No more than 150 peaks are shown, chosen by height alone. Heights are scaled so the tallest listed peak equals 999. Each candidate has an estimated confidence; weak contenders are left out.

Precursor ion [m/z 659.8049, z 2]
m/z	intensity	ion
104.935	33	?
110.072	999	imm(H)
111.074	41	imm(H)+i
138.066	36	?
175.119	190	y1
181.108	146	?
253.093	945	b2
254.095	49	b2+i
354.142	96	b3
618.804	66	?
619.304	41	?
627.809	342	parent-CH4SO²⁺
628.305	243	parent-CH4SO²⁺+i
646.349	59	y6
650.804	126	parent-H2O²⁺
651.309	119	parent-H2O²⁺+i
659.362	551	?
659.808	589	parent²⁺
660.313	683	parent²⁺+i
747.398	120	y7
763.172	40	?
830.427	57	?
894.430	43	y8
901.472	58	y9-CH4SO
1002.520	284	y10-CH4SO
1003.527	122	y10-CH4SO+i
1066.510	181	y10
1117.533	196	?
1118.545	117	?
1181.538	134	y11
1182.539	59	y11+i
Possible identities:
* HDTAM(+15.99)TGEATLR 0.99
Modified residues: oxidation on M5; Molecular formula: C52H87N17O21S; Monoisotopic mass: 1317.5983 Da

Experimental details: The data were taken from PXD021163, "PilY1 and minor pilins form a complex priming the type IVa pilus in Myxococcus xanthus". Organism of origin: Myxococcus xanthus DK 1622. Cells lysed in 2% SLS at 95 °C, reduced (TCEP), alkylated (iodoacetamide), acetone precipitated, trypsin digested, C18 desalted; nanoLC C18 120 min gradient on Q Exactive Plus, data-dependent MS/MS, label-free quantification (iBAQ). Proteins were cut into peptides with trypsin.